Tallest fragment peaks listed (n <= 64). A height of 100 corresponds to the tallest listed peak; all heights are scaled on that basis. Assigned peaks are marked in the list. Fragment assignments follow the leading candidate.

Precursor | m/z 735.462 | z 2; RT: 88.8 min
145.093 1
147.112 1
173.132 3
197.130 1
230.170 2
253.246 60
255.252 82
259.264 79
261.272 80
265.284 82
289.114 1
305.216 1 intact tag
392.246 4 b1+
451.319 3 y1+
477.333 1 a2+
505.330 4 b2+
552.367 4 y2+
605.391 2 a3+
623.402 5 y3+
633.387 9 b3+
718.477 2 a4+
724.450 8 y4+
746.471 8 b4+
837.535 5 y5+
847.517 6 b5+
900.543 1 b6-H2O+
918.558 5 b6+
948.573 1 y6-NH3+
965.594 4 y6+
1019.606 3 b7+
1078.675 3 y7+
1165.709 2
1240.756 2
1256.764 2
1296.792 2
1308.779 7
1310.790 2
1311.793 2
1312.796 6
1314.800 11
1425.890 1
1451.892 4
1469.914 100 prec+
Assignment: [+304.2071]-SLQLTATK[+304.2071] (80%); alternatively [+304.2071]-SIQLTATK[+304.2071] (10%)
Mass alone cannot separate the I and L versions.
Precursor neutral mass: 1468.909 Da

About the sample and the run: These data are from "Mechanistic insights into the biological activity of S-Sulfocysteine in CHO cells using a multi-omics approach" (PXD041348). Material from Cricetulus griseus was analysed. Conditions of this sample: run type: fraction series; strain: CHO-K1 GS; material: cells; extract: tryptic peptides, high pH reversed-phase fraction; fraction: fraction 4. The protease here was trypsin. MS/MS acquired on timsTOF Pro.